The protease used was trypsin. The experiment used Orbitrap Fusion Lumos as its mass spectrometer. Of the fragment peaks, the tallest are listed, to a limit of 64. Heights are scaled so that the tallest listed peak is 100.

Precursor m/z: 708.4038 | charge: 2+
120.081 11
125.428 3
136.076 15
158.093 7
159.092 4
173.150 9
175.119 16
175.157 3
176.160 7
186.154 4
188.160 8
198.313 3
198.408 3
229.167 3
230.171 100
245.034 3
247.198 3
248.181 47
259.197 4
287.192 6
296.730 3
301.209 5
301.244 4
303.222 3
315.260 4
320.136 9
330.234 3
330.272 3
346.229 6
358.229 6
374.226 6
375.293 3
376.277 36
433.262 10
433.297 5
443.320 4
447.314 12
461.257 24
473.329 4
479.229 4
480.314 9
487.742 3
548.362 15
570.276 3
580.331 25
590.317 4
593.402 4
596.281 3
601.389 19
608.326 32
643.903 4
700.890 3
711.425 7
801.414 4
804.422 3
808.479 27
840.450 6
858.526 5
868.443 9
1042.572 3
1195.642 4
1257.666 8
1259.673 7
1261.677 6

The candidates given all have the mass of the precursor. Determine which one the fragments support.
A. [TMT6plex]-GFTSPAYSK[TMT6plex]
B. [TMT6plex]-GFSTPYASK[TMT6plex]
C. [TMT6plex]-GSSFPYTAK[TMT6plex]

Answer: C
Matches among the b and y ions: 2 for A, 2 for B and 11 for C.

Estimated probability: 99%
Peak annotations:
  120.081 immonium F
  136.076 immonium Y
  230.171 intact tag
  259.197 a(1)
  287.192 b(1)
  346.229 a(2)
  374.226 b(2)
  376.277 y(1)
  433.262 a(3)
  447.314 y(2)
  461.257 b(3)
  548.362 y(3)
  580.331 a(4)
  590.317 b(4)-H2O
  608.326 b(4)
  711.425 y(4)
  808.479 y(5)
  840.450 a(6)
  868.443 b(6)
  1042.572 y(7)